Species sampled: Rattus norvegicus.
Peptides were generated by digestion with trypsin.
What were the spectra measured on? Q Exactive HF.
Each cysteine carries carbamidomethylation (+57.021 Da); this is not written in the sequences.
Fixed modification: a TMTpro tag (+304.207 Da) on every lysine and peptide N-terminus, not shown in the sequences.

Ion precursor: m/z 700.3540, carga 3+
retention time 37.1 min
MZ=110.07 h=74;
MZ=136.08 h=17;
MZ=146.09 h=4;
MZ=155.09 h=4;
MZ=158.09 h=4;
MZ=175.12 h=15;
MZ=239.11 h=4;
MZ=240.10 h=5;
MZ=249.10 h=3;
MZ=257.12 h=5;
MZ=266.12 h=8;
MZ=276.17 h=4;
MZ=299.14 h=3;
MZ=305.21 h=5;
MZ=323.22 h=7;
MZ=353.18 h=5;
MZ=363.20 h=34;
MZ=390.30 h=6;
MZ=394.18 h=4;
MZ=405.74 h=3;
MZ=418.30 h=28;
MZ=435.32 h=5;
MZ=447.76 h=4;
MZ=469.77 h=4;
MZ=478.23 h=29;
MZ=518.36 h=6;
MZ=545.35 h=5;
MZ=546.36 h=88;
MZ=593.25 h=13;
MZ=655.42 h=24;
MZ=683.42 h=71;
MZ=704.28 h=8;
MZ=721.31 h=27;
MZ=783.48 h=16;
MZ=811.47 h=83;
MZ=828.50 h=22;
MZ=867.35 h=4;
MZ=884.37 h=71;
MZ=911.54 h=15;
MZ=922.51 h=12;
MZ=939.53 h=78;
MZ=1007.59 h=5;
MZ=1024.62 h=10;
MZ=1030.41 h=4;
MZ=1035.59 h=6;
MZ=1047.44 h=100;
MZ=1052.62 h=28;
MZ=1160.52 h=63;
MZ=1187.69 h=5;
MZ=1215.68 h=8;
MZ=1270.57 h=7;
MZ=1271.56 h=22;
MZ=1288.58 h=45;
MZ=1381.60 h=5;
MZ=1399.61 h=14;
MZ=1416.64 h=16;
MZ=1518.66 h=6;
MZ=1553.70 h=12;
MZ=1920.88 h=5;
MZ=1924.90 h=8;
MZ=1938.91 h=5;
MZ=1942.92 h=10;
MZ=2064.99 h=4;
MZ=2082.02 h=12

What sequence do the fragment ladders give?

The precursor at m/z 700.3540, charge 3+, has a neutral mass of 2098.040 Da.

From the C-terminus, the y series, with water plus one proton (19.018) as its origin:
y1 175.12: +156.10 = R
y2 276.17: +101.05 = T
y3 363.20: +87.03 = S
y4 478.23: +115.03 = D
y5 593.25: +115.02 = D
y6 721.31: +128.06 = Q
y7 884.37: +163.06 = Y
y8 1047.44: +163.07 = Y
y9 1160.52: +113.08 = L/I
y10 1288.58: +128.06 = Q
y11 1416.64: +128.06 = Q
y12 1553.70: +137.06 = H
Remainder from the last y ion to MH+: 545.35 = perhaps L/I + Q, after taking off the terminal +304.21 (order unknown)

b series, N-terminal end first, starting from the mass of a proton (1.007):
b1 418.30: +417.29 = L/I with the terminal +304.21
b2 546.36: +128.06 = Q
b3 683.42: +137.06 = H
b4 811.47: +128.05 = Q
b5 939.53: +128.06 = Q
b6 1052.62: +113.09 = L/I
b7 1215.68: +163.06 = Y

This spectrum was matched to LQHQQLYYQDDSTR, which has a computed mass of 2098.040 Da. The mass differences alone cannot distinguish L from I.

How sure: 0.99
Peak annotations:
ion	m/z
y1	175.12
y2	276.17
y3	363.20
y4	478.23
y5	593.25
y6	721.31
y7	884.37
y8	1047.44
y9	1160.52
y10	1288.58
y11	1416.64
y12	1553.70
b1	418.30
b2	546.36
b3	683.42
b4	811.47
b5	939.53
b6	1052.62
b7	1215.68
y1-NH3	158.09
y6-NH3	704.28
y7-NH3	867.35
y8-NH3	1030.41
y10-H2O	1270.57
y10-NH3	1271.56
y11-NH3	1399.61
b5-NH3	922.51
b6-NH3	1035.59
a1	390.30
a2	518.36
a3	655.42
a4	783.48
a5	911.54
a6	1024.62
a7	1187.69
QQ internal	257.12
QH internal	266.12
QHQ internal	394.18
imm(H)	110.07
imm(Y)	136.08
whole tag	305.21